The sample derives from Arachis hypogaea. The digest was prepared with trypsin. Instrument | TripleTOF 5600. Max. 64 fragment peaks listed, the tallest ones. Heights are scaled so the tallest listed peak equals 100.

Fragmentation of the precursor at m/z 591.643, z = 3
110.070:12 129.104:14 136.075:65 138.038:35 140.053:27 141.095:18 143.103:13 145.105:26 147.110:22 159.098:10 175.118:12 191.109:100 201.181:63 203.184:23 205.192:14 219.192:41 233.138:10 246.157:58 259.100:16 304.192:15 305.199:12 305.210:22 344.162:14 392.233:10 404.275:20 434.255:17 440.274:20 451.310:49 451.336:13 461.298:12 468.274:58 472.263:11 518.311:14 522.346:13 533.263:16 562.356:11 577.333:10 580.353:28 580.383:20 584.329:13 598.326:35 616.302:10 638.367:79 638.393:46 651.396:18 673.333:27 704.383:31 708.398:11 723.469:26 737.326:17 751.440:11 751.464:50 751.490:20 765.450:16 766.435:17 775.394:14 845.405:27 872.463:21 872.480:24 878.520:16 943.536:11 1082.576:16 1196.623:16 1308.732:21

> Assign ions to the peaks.
136.08 is imm(Y); 246.16 is y2+; 468.27 is b1+; 751.46 is b4+; 638.39 is b3+; 845.41 is y9-CH4SO+; 673.33 is y7-CH4SO+; 723.47 is a4+; 305.21 is intact tag; 440.27 is a1+; 737.33 is y7+; 533.26 is y5+; 344.16 is y3-NH3+; 175.12 is y1+; 616.30 is y6-CH4SO+

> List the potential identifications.
[iTRAQ8plex]-YLGLLATGM[Oxidation]TADAR - very high, 99%

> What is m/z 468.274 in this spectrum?
Ion b1+ is the peak at m/z 468.274: the first residue (Y), charge 1+.

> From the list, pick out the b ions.
b1, b3 and b4.

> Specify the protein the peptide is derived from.
Proteasome subunit alpha type (Ahy_A01g004655, A0A445ANY1), residues 75 to 88.